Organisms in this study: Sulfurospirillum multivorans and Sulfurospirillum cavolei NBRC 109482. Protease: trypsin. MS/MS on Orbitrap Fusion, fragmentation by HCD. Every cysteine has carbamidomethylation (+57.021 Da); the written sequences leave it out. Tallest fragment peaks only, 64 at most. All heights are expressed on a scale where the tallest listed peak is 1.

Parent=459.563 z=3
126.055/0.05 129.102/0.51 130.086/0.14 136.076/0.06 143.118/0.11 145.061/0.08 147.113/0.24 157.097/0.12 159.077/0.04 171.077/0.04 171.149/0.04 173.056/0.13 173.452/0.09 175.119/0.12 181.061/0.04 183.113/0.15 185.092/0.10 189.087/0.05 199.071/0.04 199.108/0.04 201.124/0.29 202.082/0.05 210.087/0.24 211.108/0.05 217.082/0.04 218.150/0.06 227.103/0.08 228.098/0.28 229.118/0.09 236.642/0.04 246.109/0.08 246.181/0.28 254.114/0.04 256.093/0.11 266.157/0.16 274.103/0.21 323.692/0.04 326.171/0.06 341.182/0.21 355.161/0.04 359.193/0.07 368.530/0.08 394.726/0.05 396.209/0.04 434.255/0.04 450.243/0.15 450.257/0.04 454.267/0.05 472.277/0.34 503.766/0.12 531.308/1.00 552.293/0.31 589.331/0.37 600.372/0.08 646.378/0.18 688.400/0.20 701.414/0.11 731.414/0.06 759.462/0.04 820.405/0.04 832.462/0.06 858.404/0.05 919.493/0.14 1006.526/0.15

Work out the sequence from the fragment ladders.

Precursor m/z = 459.563, charge = 3+, neutral mass = 1375.667 Da.

Reading from the C-terminal end, the y series starts at water plus a proton (19.018):
y1 147.113: +128.095 = K
y2 246.181: +99.068 = V
y4 472.277: +226.096 = tentatively E + P, order unknown
y5 600.372: +128.095 = K
y6 731.414: +131.042 = M
y7 832.462: +101.048 = T
y8 919.493: +87.031 = S
y9 1006.526: +87.033 = S
Difference between MH+ and the last y ion: 370.15 = a gap that this step does not resolve

From a start of one proton (1.007), the b ions read from the N-terminal end:
b2 173.056: +172.049 = tentatively D + G, order unknown
b3 274.103: +101.047 = T

Given the precursor mass, the b ion at 274.103 and the y ion at 1006.526 break bonds that are 97.05 apart: P

These singly charged ions give only part of the sequence: (172.049 Da)TPSSTMK(226.096 Da)VK.

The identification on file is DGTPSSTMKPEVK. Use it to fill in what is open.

Gap 172.049 -> DG (172.048)
Gap 226.096 -> PE (226.095)
The peptide's calculated mass is 1375.665 Da.

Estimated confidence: high, 99%
Matched peaks: 129.102 y1-H2O, 472.277 y4, 552.293 y10^2, 246.181 y2, 147.113 y1, 274.103 b3, 1006.526 y9, 919.493 y8, 130.086 y1-NH3, 173.056 b2, 503.766 y9^2, 256.093 b3-H2O, 368.530 y10^3, 145.061 a2, 600.372 y5, 246.109 a3, 326.171 int. PEV, 731.414 y6, 832.462 y7, 454.267 y4-H2O, 236.642 y4^2